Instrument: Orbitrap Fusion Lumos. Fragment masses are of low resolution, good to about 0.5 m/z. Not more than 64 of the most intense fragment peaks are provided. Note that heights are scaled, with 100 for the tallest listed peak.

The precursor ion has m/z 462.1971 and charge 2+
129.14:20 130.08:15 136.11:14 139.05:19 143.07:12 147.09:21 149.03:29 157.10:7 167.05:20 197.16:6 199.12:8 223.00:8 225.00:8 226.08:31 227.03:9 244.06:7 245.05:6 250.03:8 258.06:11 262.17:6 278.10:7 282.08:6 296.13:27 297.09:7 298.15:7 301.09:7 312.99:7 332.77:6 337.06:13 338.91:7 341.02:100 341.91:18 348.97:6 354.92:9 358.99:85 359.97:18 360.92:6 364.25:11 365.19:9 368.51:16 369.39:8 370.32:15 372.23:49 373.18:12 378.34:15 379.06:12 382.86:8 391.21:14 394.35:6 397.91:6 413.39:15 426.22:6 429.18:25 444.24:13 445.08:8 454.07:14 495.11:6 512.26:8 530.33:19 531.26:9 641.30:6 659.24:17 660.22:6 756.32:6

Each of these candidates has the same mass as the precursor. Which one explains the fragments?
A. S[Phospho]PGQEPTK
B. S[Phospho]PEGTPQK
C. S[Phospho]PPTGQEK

Answer: B, S[Phospho]PEGTPQK. Match counts for b and y ions: 4 for A, 7 for B and 5 for C.

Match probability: 0.99
Annotation:
y1: 147.09
y3: 372.23
y5: 530.33
y6: 659.24
y7: 756.32
y1-H2O: 129.14
y2-NH3: 258.06
y5-H2O: 512.26
y6-H2O: 641.30
b2-H3PO4: 167.05
b3-H3PO4: 296.13
parent-H3PO4++: 413.39
y3 M+1: 373.18
y6 M+1: 660.22